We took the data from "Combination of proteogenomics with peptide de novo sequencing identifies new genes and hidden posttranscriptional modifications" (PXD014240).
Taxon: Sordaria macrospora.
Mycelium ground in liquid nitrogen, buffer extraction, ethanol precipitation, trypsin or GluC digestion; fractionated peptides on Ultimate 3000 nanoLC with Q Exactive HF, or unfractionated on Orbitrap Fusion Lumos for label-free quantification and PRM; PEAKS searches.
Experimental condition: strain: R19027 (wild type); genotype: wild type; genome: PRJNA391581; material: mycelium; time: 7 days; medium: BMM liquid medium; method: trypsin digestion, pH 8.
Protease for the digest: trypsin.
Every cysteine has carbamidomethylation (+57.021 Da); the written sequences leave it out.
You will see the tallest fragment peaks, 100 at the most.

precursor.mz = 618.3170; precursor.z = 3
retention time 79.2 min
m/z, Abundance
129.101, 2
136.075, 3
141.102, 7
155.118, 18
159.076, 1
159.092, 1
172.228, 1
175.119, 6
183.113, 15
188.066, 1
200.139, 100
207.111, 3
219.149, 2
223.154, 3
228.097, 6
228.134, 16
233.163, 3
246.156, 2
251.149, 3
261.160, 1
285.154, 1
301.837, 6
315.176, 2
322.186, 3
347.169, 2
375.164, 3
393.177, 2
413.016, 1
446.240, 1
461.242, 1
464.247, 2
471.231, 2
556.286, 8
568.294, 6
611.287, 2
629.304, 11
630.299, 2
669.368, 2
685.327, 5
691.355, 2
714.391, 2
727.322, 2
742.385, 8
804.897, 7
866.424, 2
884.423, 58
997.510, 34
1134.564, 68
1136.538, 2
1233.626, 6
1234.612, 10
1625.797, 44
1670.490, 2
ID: NIGTSFVHLAQEYFAR, 0.99
Mods: none
Formula: C85H125N23O24
Monoisotopic mass: 1851.9268 Da
Error: +1.3 ppm
Matched intensity: 74%
Protein: ATP phosphoribosyltransferase (SMACR_02770, A0A8S8ZZE3)
Position in protein: 147-162
Protein's organism: Sordaria macrospora
Precursor neutral mass: 1851.929 Da
Order taken from the database: N1-I2, T4-F6, A10-Q11, Y13-F14
Peaks accounted for:
136.075  Imm-Y
159.076  internal-GT
175.119  y1
200.139  a2
223.154  internal-HL-CO
228.134  b2
246.156  y2
251.149  internal-HL
285.154  b3
322.186  internal-HLA
393.177  internal-GTSF
471.231  internal-SFVH
556.286  y4
685.327  y5
804.897  y14-NH3++
866.424  y7-H2O
884.423  y7
997.510  y8
1134.564  y9
1233.626  y10
1625.797  y14